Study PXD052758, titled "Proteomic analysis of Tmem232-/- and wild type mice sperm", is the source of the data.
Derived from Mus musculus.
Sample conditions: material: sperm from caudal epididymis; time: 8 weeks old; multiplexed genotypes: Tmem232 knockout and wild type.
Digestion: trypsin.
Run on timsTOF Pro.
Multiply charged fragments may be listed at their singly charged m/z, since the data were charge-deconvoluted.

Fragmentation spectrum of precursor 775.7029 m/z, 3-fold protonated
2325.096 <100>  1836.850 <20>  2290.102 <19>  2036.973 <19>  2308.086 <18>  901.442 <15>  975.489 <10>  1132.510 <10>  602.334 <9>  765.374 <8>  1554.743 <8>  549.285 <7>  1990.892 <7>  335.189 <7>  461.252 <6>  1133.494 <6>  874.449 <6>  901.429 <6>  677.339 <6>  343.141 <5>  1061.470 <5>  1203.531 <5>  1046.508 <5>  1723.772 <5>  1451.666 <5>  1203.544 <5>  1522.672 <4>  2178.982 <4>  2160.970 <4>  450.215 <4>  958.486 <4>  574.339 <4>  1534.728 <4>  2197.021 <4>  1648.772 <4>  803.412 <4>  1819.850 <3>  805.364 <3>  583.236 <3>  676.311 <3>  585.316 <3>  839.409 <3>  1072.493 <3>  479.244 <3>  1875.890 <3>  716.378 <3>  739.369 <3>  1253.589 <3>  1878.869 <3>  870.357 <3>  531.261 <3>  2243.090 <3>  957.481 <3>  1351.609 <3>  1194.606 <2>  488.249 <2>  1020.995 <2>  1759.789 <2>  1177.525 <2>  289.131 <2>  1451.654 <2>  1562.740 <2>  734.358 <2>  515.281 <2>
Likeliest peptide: KC(cam)SIINSATFAAC(cam)HSQVDSTK
Confidence: very strong
Competing matches: none
Calculated monoisotopic mass: 2324.0889 Da | Mass error: -0.9 ppm | Intensity explained: 67% | Bond coverage: 17 of 20 | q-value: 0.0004 | From protein: Mucin-2 (Muc5b, E9Q5I3) | Location: 1090-1110 | Protein's organism: Mus musculus | Order taken from the database: S3-I4, H14-S15, S19-T20
What each peak is: precursor = 2325.096; y17 = 1836.850; y19 = 2036.973; y8 = 901.442; b9 = 975.489; y10 = 1132.510; b5 = 602.334; y5 = 549.285; b18 = 1990.892; y3 = 335.189; b8 = 874.449; y6 = 677.339; y9 = 1061.470; y16 = 1723.772; y11 = 1203.544; y14 = 1522.672; b20 = 2178.982; b20-18 = 2160.970; y4 = 450.215; a5 = 574.339; y20 = 2197.021; b15 = 1648.772; b7 = 803.412; y17-17 = 1819.850; y15^2 = 805.364; b5-17 = 585.316; b9-18^2 = 479.244; b17 = 1875.890; b6 = 716.378; b9-18 = 957.481; b9^2 = 488.249; b16-17 = 1759.789; b2 = 289.131; y13 = 1451.654